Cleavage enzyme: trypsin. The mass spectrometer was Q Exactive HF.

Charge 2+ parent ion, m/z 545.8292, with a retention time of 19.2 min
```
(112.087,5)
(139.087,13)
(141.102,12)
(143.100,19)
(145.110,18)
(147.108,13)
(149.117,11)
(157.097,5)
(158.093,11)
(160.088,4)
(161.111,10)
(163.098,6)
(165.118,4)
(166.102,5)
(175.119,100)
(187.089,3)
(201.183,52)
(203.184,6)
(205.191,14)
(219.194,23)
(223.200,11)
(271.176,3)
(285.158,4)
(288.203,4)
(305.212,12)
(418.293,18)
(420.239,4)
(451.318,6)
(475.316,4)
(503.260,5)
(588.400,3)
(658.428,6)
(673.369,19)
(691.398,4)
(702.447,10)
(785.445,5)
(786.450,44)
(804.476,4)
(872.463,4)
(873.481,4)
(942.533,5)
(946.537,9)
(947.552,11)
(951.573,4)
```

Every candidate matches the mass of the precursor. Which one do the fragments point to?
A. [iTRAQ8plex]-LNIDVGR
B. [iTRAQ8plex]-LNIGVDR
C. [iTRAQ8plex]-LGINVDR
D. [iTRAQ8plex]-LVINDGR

C, namely [iTRAQ8plex]-LGINVDR. Matched fragment ions of the b and y series: 3 for A, 4 for B, 7 for C and 3 for D.

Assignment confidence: 90%
Labelled peaks:
m/z 112.087: imm. R-NH3
m/z 158.093: y(1)-NH3
m/z 175.119: y(1)
m/z 285.158: int(GIN)
m/z 305.212: cleaved tag
m/z 418.293: b(1)
m/z 475.316: b(2)
m/z 503.260: y(4)
m/z 588.400: b(3)
m/z 673.369: y(6)
m/z 702.447: b(4)